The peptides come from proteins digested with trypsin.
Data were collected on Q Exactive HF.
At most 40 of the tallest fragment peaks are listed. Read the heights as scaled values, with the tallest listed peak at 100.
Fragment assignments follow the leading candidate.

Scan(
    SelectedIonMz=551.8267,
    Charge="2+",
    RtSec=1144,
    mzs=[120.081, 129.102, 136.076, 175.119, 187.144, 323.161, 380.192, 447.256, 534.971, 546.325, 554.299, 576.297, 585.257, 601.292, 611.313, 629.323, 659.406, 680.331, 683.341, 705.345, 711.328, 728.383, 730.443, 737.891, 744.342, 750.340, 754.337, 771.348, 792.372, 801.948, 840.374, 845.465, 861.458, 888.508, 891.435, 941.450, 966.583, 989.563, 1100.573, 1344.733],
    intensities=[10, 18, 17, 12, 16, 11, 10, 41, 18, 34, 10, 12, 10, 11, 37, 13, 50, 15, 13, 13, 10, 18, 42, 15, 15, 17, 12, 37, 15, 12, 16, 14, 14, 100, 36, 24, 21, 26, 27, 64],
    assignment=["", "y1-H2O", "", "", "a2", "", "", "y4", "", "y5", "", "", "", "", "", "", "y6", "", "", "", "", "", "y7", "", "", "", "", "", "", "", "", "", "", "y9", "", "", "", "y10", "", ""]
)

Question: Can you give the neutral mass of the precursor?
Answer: 1101.639 Da, the result of (m/z minus 1.00728) times 2.

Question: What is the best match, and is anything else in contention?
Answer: LTGTALVSNVK (99%)

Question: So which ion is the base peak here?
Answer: The m/z 888.508 peak is y9, meaning the last 9 residues (GTALVSNVK), charge 1+.

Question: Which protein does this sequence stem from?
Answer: Plastid lipid-associated protein/fibrillin conserved domain-containing protein (CHLRE_16g674800v5, A0A2K3CVH1), residues 125 to 135.

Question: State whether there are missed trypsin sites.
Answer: No missed cleavages.